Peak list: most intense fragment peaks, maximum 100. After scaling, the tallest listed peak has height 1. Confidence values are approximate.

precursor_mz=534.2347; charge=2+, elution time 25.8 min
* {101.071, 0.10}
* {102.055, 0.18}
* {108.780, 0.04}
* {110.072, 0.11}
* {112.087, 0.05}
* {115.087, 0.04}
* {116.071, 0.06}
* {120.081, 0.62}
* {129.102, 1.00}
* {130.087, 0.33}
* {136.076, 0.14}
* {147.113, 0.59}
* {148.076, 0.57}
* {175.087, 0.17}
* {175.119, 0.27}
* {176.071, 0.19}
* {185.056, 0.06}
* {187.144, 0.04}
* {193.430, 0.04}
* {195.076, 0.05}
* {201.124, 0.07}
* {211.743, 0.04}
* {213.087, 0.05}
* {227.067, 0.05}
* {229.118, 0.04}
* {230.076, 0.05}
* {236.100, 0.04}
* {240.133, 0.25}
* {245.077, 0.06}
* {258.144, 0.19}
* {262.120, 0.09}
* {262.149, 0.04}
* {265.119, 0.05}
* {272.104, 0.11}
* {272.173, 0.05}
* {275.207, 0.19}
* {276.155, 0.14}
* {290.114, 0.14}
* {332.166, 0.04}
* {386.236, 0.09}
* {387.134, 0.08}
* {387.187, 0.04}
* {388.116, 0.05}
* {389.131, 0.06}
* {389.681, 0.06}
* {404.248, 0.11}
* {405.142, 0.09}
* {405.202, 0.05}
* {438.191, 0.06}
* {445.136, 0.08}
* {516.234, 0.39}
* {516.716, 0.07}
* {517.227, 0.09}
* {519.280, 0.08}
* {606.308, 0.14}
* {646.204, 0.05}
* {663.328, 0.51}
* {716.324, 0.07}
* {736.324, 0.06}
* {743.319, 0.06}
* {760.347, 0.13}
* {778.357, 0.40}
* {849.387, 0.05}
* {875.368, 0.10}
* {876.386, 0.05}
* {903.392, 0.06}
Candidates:
  (+27.99)-FNDGSDEKK - fair, 80%
Neutral mass: 1066.455 Da
Ion assignments: 147.113 = y1, 275.207 = y2, 404.248 = y3, 519.280 = y4, 606.308 = y5, 663.328 = y6, 332.166 = y6^2, 778.357 = y7, 389.681 = y7^2, 176.071 = b1, 290.114 = b2, 405.142 = b3, 129.102 = y1-H2O, 130.087 = y1-NH3, 386.236 = y3-H2O, 760.347 = y7-H2O, 875.368 = y8-NH3, 438.191 = y8-NH3^2, 272.104 = b2-H2O, 387.134 = b3-H2O, 388.116 = b3-NH3, 445.136 = b4-NH3, 646.204 = b6-H2O, 148.076 = a1, 262.120 = a2, 227.067 = int DE-H2O, 230.076 = int ND, 240.133 = int EK-H2O, 245.077 = int DE, 258.144 = int EK, 389.131 = int GSDE, 102.055 = Imm-E, 120.081 = Imm-F

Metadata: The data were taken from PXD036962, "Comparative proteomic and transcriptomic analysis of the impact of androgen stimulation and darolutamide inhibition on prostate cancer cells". Species sampled: Homo sapiens. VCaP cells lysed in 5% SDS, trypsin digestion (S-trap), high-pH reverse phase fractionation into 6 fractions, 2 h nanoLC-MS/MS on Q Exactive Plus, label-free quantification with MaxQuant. Protein digestion was performed with trypsin. These are HCD spectra acquired on Q Exactive Plus.